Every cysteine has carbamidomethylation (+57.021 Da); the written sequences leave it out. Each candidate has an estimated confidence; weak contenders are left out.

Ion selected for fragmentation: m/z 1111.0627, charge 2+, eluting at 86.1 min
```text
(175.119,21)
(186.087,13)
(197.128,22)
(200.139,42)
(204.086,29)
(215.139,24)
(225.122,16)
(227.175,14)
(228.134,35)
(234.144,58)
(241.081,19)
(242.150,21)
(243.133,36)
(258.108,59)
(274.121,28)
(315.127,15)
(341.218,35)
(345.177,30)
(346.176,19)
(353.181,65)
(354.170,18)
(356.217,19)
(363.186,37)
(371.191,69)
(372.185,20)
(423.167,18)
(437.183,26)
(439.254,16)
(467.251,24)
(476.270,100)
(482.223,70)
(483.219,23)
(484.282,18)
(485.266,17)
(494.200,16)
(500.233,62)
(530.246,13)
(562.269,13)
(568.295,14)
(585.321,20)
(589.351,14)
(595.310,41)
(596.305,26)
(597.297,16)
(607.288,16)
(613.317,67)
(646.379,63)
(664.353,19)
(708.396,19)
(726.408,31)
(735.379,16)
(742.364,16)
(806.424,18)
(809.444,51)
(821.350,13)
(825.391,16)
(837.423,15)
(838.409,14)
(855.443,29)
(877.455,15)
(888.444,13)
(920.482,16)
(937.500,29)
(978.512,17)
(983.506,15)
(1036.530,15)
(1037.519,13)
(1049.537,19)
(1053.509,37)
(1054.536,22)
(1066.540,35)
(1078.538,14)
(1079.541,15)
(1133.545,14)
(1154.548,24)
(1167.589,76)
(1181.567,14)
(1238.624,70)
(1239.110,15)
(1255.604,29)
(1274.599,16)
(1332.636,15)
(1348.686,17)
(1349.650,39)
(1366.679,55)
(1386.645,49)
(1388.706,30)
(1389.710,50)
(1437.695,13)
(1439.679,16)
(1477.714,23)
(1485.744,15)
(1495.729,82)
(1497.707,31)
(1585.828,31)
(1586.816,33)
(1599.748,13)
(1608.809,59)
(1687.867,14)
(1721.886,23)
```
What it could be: {"ELQELLEQATEQYGILESK": "firm, 99%"}
Mods: none
Elemental formula: C97H157N23O36
Calculated monoisotopic mass: 2220.1162 Da
Precursor mass error: -2.4 ppm
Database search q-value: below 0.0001
Residues whose order the peaks leave open: E1-L2, S18-K19
Peak annotations: y4+ = 476.27; y13+ = 1495.73; y10+ = 1167.59; b4-H2O+ = 482.22; y11+ = 1238.62; b3+ = 371.19; b5+ = 613.32; b3-H2O+ = 353.18; y6+ = 646.38; b4+ = 500.23; internal-QE = 258.11; y14+ = 1608.81; y2+ = 234.14; y12+ = 1366.68; y7+ = 809.44; b5-H2O+ = 595.31; y12-NH3+ = 1349.65; y3+ = 363.19; b2+ = 243.13; y9+ = 1066.54; b6+ = 726.41; y3-H2O+ = 345.18; y8+ = 937.50; b7+ = 855.44; a2+ = 215.14; y15+ = 1721.89; y13-H2O+ = 1477.71; b9+ = 1054.54; internal-LQ = 242.15; a5+ = 585.32; internal-ELL = 356.22; b6-H2O+ = 708.40; b3-NH3+ = 354.17; y12-H2O+ = 1348.69; y8-NH3+ = 920.48; b2-H2O+ = 225.12; b8+ = 983.51; b9-H2O+ = 1036.53; b7-H2O+ = 837.42; y5+ = 589.35; b7-NH3+ = 838.41; internal-LL = 227.18; b9-NH3+ = 1037.52

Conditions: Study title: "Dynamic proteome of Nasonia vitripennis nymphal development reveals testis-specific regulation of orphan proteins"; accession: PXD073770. Sample source (organism): Nasonia vitripennis. Proteins were proteolysed with trypsin. These spectra were measured on Q Exactive HF.